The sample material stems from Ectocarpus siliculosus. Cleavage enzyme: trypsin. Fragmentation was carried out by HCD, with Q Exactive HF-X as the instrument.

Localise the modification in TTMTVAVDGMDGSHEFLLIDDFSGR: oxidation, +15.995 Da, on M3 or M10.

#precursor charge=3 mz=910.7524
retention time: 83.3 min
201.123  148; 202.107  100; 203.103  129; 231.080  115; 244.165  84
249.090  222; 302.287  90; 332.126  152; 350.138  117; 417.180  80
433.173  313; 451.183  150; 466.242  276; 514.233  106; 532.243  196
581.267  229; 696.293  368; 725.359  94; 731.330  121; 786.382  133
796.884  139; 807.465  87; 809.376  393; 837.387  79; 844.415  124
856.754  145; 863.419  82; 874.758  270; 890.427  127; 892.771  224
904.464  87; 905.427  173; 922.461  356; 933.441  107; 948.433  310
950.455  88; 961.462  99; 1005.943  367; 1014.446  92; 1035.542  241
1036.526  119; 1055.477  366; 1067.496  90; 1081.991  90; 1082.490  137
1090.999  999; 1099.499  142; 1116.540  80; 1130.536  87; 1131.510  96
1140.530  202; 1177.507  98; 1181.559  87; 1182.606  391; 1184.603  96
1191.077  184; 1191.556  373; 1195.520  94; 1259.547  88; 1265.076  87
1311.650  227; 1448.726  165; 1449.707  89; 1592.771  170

M3, not M10, is consistent with y_18++ at 1005.943, y_19++ at 1055.477 and y_20++ at 1090.999. The modification is placed on M3, which gives TTM[+15.9949]TVAVDGMDGSHEFLLIDDFSGR.

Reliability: 99%
Fragment matches: 201.12 = internal TV; 203.10 = b_2; 231.08 = internal TM[+15.9949]-H2O; 249.09 = internal TM[+15.9949]; 332.13 = b_3-H2O; 350.14 = b_3; 433.17 = b_4-H2O; 451.18 = b_4; 466.24 = y_4; 532.24 = b_5-H2O; 581.27 = y_5; 696.29 = y_6; 796.88 = y_14++; 809.38 = y_7; 904.46 = y_8-H2O; 905.43 = y_8-NH3; 922.46 = y_8; 948.43 = y_17++; 1005.94 = y_18++; 1035.54 = y_9; 1055.48 = y_19++; 1081.99 = y_20-H2O++; 1082.49 = y_20-NH3++; 1091.00 = y_20++; 1131.51 = y_21-H2O++; 1140.53 = y_21++; 1182.61 = y_10; 1311.65 = y_11; 1448.73 = y_12; 1592.77 = y_14